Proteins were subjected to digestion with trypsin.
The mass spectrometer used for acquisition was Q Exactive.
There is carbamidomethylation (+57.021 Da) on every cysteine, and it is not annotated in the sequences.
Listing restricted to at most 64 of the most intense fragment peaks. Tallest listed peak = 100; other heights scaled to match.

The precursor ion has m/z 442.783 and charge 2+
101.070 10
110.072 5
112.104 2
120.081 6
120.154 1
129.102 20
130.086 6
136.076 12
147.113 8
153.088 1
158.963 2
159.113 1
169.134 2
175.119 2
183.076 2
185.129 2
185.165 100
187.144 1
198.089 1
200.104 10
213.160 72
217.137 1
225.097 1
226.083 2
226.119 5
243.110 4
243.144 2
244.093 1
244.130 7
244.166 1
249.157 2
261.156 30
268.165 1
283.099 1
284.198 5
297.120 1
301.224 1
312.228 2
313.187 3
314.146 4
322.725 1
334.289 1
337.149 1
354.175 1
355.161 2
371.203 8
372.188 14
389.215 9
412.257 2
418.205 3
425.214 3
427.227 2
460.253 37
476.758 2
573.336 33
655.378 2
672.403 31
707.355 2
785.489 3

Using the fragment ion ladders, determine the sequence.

Charge 2+ and m/z 442.783 put the neutral mass of the precursor at 883.551 Da.

y series, read from the C-terminus, starting from water plus a proton (19.018):
y1 147.113: +128.095 = K
y2 261.156: +114.043 = N
y3 389.215: +128.059 = Q
y4 460.253: +71.038 = A
y5 573.336: +113.083 = L/I
y6 672.403: +99.067 = V
y7 785.489: +113.086 = L/I
From the last y ion to the intact peptide (MH+): 99.07 = V

b series, read from the N-terminus, starting from a proton (1.007):
b2 213.160: +212.153 = a gap that fits L/I + V (order open)
b3 312.228: +99.068 = V

Calculated mass 883.549 Da; matched peptide VLVLAQNK. Note that the steps do not separate L from I.

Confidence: almost certain, 99%
Identified fragments: 101.070 (immonium Q), 129.102 (y1-H2O), 130.086 (y1-NH3), 147.113 (y1), 185.129 (internal-LA), 185.165 (a2), 200.104 (internal-AQ), 213.160 (b2), 243.110 (internal-QN), 243.144 (y2-H2O), 244.130 (y2-NH3), 261.156 (y2), 284.198 (internal-VLA), 312.228 (b3), 313.187 (internal-LAQ), 314.146 (internal-AQN), 371.203 (y3-H2O), 372.188 (y3-NH3), 389.215 (y3), 412.257 (internal-VLAQ), 427.227 (internal-LAQN), 460.253 (y4), 573.336 (y5), 655.378 (y6-NH3), 672.403 (y6), 785.489 (y7)